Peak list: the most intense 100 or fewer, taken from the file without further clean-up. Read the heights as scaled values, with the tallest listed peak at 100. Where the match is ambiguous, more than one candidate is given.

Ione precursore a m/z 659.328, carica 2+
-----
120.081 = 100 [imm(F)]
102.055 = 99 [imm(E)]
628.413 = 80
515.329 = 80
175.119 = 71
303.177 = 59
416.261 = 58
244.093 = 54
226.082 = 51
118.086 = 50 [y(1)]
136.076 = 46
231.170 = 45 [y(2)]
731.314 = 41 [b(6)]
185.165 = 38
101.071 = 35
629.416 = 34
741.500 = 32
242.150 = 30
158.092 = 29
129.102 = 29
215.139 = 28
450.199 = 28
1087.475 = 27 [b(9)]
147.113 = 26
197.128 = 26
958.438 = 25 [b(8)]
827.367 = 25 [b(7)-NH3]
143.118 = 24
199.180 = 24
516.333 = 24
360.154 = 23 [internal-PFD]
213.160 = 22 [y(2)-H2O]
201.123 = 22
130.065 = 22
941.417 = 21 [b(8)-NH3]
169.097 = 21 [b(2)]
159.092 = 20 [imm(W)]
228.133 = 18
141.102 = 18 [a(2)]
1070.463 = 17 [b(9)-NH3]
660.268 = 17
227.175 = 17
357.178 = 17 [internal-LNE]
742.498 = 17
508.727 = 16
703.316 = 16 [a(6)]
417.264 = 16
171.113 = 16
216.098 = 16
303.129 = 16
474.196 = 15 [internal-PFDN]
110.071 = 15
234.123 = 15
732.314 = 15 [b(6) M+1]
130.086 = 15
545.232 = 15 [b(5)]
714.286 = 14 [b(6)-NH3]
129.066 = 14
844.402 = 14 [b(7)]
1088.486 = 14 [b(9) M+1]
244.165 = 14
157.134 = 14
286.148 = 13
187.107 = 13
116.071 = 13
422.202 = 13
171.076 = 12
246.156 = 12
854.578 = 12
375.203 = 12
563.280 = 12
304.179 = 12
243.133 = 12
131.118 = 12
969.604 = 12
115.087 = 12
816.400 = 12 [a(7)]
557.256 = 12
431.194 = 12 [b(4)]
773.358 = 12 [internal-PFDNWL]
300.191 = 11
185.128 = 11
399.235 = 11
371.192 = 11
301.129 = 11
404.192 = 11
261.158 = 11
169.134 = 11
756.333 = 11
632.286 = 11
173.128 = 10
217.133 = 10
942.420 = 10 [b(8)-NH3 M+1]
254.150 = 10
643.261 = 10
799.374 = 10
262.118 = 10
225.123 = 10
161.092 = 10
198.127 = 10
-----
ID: APFDNWLNELV
Probability correct: 99%
Modified residues: none; Intensity explained: 31%; Precursor neutral mass: 1316.641 Da; Residues whose order the peaks leave open: A1-P2, F3-D4

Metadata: The proteins were cleaved with trypsin. Peptides were fragmented with HCD and the spectra were recorded on Q Exactive HF.